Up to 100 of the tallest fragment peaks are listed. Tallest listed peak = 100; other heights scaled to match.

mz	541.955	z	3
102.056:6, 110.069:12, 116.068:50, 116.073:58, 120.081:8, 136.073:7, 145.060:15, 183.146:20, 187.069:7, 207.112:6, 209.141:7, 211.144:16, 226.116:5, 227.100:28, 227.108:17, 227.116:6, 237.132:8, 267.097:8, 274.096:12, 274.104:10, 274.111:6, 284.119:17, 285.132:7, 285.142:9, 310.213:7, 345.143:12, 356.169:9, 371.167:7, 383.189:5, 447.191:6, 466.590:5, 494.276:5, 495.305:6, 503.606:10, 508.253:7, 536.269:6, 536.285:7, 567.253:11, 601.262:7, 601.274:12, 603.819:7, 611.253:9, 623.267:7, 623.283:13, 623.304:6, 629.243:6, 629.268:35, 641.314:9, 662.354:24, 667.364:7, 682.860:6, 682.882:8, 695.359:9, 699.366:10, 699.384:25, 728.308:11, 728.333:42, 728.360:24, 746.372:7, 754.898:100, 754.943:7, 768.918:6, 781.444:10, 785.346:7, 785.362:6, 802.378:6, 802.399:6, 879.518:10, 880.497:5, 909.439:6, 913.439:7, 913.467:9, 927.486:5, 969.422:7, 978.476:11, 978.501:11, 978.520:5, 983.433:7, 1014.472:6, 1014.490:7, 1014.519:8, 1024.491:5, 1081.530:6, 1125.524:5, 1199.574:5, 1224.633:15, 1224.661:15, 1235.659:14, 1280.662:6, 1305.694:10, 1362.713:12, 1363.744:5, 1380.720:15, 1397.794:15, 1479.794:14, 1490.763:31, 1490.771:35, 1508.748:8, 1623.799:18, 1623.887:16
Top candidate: SGEAFHVGKTPIVGQP
Conf.: firm, 99%
Alternative assignments: none close
Elemental formula: C73H114N20O22 | Theoretical neutral mass: 1622.8417 Da | Share of listed intensity explained: 41% | Backbone bonds with an ion: 13 of 15 | Protein: Alpha-2-HS-glycoprotein (AHSG, P12763) | Position in protein: 325-340 | Neutral mass: 1622.843 Da | Residues the ladder does not order: F5-H6, P11-I12
Peaks accounted for: 1479.794 y(14)+; 768.918 y(15)++; 145.060 b(2)+; 274.104 b(3)+; 345.143 b(4)+; 629.268 b(6)+; 728.333 b(7)+; 785.362 b(8)+; 913.439 b(9)+; 1014.490 b(10)+; 1224.633 b(12)+; 662.354 b(13)++; 1380.720 b(14)+; 754.898 b(15)++; 226.116 y(2)-H2O+; 227.100 y(2)-NH3+; 284.119 y(3)-NH3+; 383.189 y(4)-NH3+; 667.364 y(13)-NH3++; 611.253 b(6)-H2O+; 603.819 b(12)-H2O++; 1305.694 b(13)-H2O+; 1362.713 b(14)-H2O+; 1490.771 b(15)-H2O+; 746.372 b(15)-NH3++; 601.274 a(6)+; 536.285 precursor-NH3+++; 310.213 PIV internal; 356.169 AFH internal; 102.056 immonium E; 110.069 immonium H; 120.081 immonium F

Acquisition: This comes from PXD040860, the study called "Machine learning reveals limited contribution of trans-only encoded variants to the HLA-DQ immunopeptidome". The origin of the sample is Homo sapiens. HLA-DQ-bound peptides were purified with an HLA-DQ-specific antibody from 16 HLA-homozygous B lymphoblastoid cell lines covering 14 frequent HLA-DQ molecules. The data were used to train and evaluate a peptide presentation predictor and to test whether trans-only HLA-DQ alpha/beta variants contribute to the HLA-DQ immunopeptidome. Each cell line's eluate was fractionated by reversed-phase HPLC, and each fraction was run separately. The sample: run type: fraction series; strain: IHW09043; material: HLA-homozygous B lymphoblastoid cells; medium: RPMI with 15% fetal bovine serum and sodium pyruvate; extract: HLA-DQ-bound peptides (SPVL3 antibody affinity eluate); fraction: RP-HPLC fraction 20. The samples were not digested with a protease. The peptides were measured on TripleTOF 5600.